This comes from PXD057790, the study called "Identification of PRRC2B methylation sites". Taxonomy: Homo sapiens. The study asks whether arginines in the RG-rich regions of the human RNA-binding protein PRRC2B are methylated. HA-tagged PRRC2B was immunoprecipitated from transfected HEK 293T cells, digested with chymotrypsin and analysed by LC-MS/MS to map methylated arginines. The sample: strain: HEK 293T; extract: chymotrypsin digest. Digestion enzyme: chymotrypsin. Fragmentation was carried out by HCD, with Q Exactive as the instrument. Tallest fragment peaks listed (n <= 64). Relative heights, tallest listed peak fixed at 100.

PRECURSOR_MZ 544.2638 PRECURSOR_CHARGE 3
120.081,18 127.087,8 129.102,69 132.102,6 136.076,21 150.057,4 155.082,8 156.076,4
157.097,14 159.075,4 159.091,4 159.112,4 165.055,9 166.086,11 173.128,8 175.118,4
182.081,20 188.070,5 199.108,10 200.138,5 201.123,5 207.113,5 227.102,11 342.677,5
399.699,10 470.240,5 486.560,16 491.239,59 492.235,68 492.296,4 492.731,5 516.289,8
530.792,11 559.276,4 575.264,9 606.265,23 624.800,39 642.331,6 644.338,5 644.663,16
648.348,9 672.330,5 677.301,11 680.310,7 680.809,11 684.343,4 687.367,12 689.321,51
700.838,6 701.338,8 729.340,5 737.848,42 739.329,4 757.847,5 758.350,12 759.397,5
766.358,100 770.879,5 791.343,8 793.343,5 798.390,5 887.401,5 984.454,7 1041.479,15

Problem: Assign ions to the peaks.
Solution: 766.36 -> y14^2; 129.10 -> a2; 492.24 -> y13^3; 491.24 -> y4; 689.32 -> y12^2; 737.85 -> y13^2; 624.80 -> y11^2; 606.27 -> y5; 157.10 -> b2; 677.30 -> y6; 680.81 -> y12-NH3^2; 227.10 -> int. PE; 199.11 -> int. PE-CO; 575.26 -> y10^2; 155.08 -> int. GP; 791.34 -> y7; 127.09 -> int. GP-CO; 680.31 -> y12-H2O^2; 757.85 -> y14-NH3^2; 729.34 -> y13-NH3^2; 150.06 -> y1; 684.34 -> b13^2

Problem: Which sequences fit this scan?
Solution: VGPEVRMANADARNM (confidence 99%)